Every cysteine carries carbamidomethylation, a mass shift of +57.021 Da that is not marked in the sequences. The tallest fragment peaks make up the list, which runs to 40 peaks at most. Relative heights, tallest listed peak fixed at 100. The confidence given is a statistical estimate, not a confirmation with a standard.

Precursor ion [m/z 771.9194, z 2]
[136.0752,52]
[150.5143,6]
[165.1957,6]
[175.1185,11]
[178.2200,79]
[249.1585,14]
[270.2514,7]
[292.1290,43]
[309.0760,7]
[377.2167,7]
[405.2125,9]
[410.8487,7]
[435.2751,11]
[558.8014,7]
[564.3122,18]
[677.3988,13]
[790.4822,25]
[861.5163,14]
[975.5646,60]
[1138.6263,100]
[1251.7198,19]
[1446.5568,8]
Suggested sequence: GAYIYNALIEFIR
Confidence: 99%
Mods: none; Chemical formula: C74H111N17O19; Calculated monoisotopic mass: 1541.8242 Da; Precursor mass error: +0.0 ppm; Matched intensity: 73%; Backbone bonds with an ion: 9 of 12; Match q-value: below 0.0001; Protein match: Threonine--tRNA ligase 1, cytoplasmic (TARS1, P26639)
Marked peaks: 136.0752 -> imm. Y | 175.1185 -> y1 | 292.1290 -> b3 | 377.2167 -> a4 | 405.2125 -> b4 | 435.2751 -> y3 | 564.3122 -> y4 | 677.3988 -> y5 | 790.4822 -> y6 | 861.5163 -> y7 | 975.5646 -> y8 | 1138.6263 -> y9 | 1251.7198 -> y10

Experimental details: Taxonomy: Homo sapiens. The proteins had been digested by trypsin. The mass spectrometer used was Orbitrap Fusion Lumos, with HCD as the fragmentation method.